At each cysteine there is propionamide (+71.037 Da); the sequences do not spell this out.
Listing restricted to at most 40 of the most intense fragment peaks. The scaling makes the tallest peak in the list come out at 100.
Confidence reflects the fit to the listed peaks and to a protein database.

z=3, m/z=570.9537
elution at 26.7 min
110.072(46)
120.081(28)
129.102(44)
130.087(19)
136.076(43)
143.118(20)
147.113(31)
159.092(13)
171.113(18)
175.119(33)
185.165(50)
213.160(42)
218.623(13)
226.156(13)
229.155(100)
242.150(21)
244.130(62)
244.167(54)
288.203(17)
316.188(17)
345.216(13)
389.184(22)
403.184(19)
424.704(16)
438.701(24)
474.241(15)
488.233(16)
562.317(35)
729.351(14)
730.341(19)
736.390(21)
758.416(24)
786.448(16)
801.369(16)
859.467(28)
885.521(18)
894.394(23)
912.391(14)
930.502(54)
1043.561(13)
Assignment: LGCHWHAVYVETPK, probability 0.99
Calculated monoisotopic mass: 1709.8348 Da
Cleavages seen: 8 of 13
Neutral mass: 1709.839 Da
Peak annotations: 244.167: y2+, 110.072: imm H, 129.102: y1-H2O+, 136.076: imm Y, 147.113: y1+, 438.701: b7++, 736.390: y6+, 143.118: a2+, 130.087: y1-NH3+, 403.184: b6++, 171.113: b2+, 488.233: b8++, 226.156: y2-H2O+, 1043.561: y9+, 159.092: imm W, 345.216: y3+

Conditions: Protease: trypsin. Data acquired on Q Exactive.